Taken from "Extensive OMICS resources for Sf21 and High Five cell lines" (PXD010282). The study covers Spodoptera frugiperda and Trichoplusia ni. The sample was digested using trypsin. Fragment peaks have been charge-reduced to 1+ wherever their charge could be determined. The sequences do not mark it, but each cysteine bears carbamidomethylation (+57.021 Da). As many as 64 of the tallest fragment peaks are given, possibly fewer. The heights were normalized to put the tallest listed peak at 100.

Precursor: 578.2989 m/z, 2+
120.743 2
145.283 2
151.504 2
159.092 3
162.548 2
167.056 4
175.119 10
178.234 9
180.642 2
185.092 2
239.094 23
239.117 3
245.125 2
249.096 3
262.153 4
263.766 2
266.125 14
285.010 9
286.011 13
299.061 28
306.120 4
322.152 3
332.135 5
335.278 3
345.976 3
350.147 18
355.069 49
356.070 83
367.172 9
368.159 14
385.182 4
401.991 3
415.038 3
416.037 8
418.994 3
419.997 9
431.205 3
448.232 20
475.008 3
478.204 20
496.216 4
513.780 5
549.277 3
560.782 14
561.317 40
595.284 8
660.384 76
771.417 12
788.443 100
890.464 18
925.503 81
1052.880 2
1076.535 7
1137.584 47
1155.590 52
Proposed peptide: ETHQVIWSR
ID confidence: 99%
Modified residues: none
Theoretical neutral mass: 1154.5833 Da
Precursor mass error: -0.0 ppm
Matched intensity: 57%
Cleavages seen: 8 of 8
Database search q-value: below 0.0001
Protein: 1-phosphatidylinositol 4,5-bisphosphate phosphodiesterase gamma (LOC113505041, A0A7E5WSW5)
Neutral mass: 1154.583 Da
Stretches of unproven order: none
Peaks accounted for: 175.119: y1; 262.153: y2; 448.232: y3; 561.317: y4; 660.384: y5; 788.443: y6; 925.503: y7; 513.780: y8(2+); 368.159: b3; 496.216: b4; 595.284: b5; 245.125: y2-NH3; 431.205: y3-NH3; 771.417: y6-NH3; 350.147: b3-H2O; 478.204: b4-H2O; 1155.590: precursor; 266.125: int(HQ); 367.172: int(THQ); 159.092: imm W